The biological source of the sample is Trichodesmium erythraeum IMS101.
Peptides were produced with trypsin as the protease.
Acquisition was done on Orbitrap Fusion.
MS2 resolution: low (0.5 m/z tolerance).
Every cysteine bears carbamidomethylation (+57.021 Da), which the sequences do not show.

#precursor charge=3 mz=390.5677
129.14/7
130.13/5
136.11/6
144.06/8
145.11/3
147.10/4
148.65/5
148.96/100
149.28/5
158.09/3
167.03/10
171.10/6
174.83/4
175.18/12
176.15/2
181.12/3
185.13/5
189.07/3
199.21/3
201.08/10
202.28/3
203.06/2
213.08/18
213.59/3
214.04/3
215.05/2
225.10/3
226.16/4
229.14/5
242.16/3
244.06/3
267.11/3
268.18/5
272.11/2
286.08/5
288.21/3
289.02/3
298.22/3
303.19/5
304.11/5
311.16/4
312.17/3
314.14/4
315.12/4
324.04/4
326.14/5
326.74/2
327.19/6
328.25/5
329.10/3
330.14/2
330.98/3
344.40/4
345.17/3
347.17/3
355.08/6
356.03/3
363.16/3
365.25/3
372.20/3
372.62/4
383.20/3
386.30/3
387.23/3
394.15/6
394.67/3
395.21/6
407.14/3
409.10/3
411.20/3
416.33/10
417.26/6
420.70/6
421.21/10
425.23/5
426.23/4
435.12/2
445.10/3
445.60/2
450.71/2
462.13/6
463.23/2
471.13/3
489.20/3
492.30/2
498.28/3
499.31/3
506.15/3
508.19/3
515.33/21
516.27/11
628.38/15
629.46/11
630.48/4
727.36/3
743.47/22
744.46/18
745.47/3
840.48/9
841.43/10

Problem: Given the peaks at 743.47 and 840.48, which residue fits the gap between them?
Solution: Between the peaks lies a gap of 97.01, matching proline (P), for which the residue mass is 97.05.

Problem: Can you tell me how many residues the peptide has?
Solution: It has 10 residues.

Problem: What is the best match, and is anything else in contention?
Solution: IDTPDIVLKR, near certain, 99%

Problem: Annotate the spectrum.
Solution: 175.18 -> y1; 303.19 -> y2; 416.33 -> y3; 515.33 -> y4; 628.38 -> y5; 743.47 -> y6; 840.48 -> y7; 421.21 -> y7 2+; 229.14 -> b2; 201.08 -> a2

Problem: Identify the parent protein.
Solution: Transglutaminase-like (Tery_1534, Q115K9), residues 421 to 430.

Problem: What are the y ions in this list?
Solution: y1, y2, y3, y4, y5, y6 and y7.

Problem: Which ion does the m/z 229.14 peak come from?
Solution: mz=229.14; ion=b2; description=the first 2 residues (ID), charge 1+

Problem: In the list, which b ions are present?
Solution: b2.